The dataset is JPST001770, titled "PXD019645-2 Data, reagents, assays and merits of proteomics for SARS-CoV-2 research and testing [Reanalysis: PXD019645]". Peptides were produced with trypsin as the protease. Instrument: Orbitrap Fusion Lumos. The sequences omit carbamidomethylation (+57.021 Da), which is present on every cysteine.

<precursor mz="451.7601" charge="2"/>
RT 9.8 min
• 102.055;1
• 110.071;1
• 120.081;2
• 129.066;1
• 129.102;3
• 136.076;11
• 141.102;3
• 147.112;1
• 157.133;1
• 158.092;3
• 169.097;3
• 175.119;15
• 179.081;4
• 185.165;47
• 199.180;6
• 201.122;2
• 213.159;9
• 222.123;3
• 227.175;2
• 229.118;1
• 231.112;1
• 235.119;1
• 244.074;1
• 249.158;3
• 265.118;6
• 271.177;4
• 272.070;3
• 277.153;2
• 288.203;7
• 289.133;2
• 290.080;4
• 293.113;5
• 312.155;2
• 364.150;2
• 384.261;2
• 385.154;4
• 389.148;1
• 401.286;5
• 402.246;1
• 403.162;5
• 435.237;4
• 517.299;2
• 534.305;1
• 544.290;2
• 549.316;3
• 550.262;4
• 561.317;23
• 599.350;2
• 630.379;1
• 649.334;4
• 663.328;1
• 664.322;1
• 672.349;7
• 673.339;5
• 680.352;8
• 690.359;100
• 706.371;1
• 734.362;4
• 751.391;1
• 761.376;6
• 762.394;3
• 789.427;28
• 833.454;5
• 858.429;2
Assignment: LVECLLR (confidence 0.99)
Modified residues: only the fixed ones | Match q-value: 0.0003 | Precursor neutral mass: 901.506 Da | Order not fixed by the main ion series: none
Peaks accounted for:
y1: 175.119
y2: 288.203
y3: 401.286
y4: 561.317
y5: 690.359
y6: 789.427
b2: 213.159
y1-17: 158.092
y2-17: 271.177
y3-17: 384.261
y4-17: 544.290
y5-18: 672.349
y5-17: 673.339
a2: 185.165
int. LL-28: 199.180
int. VE-28: 201.122
int. LL: 227.175
int. VE: 229.118
int. EC-18: 272.070
int. EC: 290.080
int. ECL-18: 385.154
int. VEC: 389.148
int. ECL: 403.162
imm(E): 102.055